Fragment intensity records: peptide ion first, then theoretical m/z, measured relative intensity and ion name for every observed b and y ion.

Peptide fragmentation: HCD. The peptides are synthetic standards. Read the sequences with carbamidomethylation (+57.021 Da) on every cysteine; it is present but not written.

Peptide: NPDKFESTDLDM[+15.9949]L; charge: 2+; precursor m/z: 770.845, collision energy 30
132.102|40 [y1]
212.103|260 [b2]
279.137|1000 [y2]
327.130|130 [b3]
394.164|510 [y3]
455.225|190 [b4]
507.248|90 [y4]
517.725|250 [b9^2+]
602.293|250 [b5]
622.275|60 [y5]
631.780|600 [b11^2+]
665.298|10 [y11^2+]
705.298|140 [b12^2+]
713.824|130 [y12^2+]
723.323|50 [y6]
731.336|410 [b6]
810.355|80 [y7]
818.368|100 [b7]
919.416|100 [b8]
939.398|10 [y8]
1034.443|310 [b9]
1086.466|20 [y9]
1147.527|170 [b10]
1214.561|30 [y10]
1262.554|320 [b11]
1329.588|30 [y11]
1409.589|20 [b12]

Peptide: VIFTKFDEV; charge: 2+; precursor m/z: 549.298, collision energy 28
118.086|60 [y1]
213.160|330 [b2]
360.228|10 [b3]
443.221|30 [y7^2+]
490.758|10 [b8^2+]
509.224|20 [y4]
637.319|130 [y5]
738.367|180 [y6]
851.466|20 [b7]
885.435|1000 [y7]
980.509|40 [b8]
998.519|90 [y8]

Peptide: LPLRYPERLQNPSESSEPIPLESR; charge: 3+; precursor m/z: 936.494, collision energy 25
175.119|160 [y1]
211.144|60 [b2]
262.151|1000 [y2]
480.329|80 [b4]
513.298|100 [b8^2+]
601.330|120 [y5]
633.870|40 [b10^2+]
643.393|40 [b5]
690.891|160 [b11^2+]
811.467|370 [y7]
847.455|240 [b14^2+]
869.488|120 [b7]
934.487|50 [b16^2+]
940.510|50 [y8]
969.998|90 [y17^2+]
999.008|580 [b17^2+]
1083.045|50 [y19^2+]
1104.076|320 [b19^2+]
1114.574|190 [y10]
1164.577|150 [y20^2+]
1273.666|800 [b22^2+]
1317.182|40 [b23^2+]
1427.701|60 [y13]

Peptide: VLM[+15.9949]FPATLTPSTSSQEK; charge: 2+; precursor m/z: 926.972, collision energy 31
147.113|20 [y1]
213.160|240 [b2]
276.155|30 [y2]
360.195|860 [b3]
404.214|30 [y3]
491.246|80 [y4]
507.264|70 [b4]
578.278|90 [y5]
604.316|20 [b5]
673.844|70 [y13^2+]
675.353|20 [b6]
679.326|80 [y6]
747.378|60 [y14^2+]
766.358|50 [y7]
776.401|20 [b7]
863.411|1000 [y8]
889.485|10 [b8]
964.458|420 [y9]
1077.542|180 [y10]
1178.590|190 [y11]
1249.627|110 [y12]
1346.680|870 [y13]
1493.748|160 [y14]

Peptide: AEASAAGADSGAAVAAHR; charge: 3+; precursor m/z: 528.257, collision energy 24
175.119|20 [y1]
201.087|480 [b2]
272.124|150 [b3]
312.178|30 [y2]
359.156|50 [b4]
376.712|10 [y8^2+]
383.215|30 [y3]
420.228|40 [y9^2+]
430.193|50 [b5]
454.252|90 [y4]
477.741|40 [y10^2+]
501.230|40 [b6]
513.260|60 [y11^2+]
541.771|480 [y12^2+]
553.320|60 [y5]
577.289|540 [y13^2+]
612.808|350 [y14^2+]
624.358|50 [y6]
656.324|540 [y15^2+]
691.842|1000 [y16^2+]
695.395|30 [y7]
752.416|50 [y8]
756.363|20 [y17^2+]
839.448|40 [y9]
954.475|40 [y10]
1025.512|10 [y11]
1082.534|30 [y12]